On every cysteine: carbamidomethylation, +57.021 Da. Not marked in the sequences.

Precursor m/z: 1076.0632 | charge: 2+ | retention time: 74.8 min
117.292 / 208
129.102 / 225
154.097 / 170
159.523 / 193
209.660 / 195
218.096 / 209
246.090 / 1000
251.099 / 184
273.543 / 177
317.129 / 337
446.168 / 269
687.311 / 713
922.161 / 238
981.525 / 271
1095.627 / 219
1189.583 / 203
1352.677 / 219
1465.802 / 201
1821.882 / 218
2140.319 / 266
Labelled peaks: y8 (981.525), b2 (246.090), b3 (317.129), b4 (446.168), b6 (687.311), y1-H2O (129.102), a2 (218.096)
Ranking:
1. NMAEQIIQEIYSQIQSKK (0.90)
Modified residues: none
Formula: C93H155N25O31S
Theoretical neutral mass: 2150.1042 Da
Mass error: +3.6 ppm
Share of listed intensity explained: 53%
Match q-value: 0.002
Protein's organism: Homo sapiens
Order taken from the database: N1-M2, Q5-I6, I7-I10, Y11-K18

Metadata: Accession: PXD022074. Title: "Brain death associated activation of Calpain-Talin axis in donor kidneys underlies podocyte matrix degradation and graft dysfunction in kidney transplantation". Biological source: Homo sapiens. Sample details: run type: fraction series; material: kidney cortex biopsy, pooled; fraction: gel slice 11. The digesting enzyme was trypsin. The instrument in this experiment was Q Exactive HF.